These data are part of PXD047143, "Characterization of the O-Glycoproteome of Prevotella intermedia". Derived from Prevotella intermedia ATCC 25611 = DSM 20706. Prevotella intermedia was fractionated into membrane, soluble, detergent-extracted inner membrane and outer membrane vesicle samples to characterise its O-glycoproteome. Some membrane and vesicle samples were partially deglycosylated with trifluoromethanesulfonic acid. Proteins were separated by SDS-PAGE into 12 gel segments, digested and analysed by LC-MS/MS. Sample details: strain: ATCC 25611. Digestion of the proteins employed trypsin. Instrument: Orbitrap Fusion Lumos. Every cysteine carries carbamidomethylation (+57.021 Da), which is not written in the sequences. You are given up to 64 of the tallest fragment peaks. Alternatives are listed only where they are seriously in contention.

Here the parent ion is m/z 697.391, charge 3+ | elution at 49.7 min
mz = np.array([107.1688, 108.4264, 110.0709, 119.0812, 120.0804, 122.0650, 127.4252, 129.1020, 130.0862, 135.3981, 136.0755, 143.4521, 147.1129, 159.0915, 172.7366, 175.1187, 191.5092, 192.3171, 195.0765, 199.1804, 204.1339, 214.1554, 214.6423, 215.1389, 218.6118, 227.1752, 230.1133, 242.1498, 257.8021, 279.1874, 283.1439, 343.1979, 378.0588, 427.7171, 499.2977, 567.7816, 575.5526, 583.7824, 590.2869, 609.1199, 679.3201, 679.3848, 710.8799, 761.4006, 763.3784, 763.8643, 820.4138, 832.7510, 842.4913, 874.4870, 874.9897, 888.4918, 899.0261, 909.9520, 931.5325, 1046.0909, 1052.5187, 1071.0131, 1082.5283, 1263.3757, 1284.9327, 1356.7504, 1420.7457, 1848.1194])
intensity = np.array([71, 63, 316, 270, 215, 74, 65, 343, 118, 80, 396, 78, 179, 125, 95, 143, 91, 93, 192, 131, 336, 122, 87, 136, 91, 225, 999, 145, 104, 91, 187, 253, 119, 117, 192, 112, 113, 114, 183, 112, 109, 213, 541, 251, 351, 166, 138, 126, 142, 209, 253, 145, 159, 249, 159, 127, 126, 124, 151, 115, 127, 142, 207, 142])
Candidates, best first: {"TQIIITPKLDQFM[Oxidation]DLIGK": 0.90}
PTMs: oxidation on M13
Molecular formula: C95H160N22O28S
Matched intensity: 38%
Observed mass: 2089.151 Da
Stretches of unproven order: T1-Q2, P7-L9, D10-I16
Assignments:
120.0804 imm F
129.1020 y1-H2O
130.0862 y1-NH3
147.1129 y1
204.1339 y2
230.1133 b2
343.1979 b3
710.8799 y12++
761.4006 y13++
842.4913 y15-CH4SO++
874.4870 y15++
874.9897 y15++ isotope
1082.5283 y9
1356.7504 y12-CH4SO
1420.7457 y12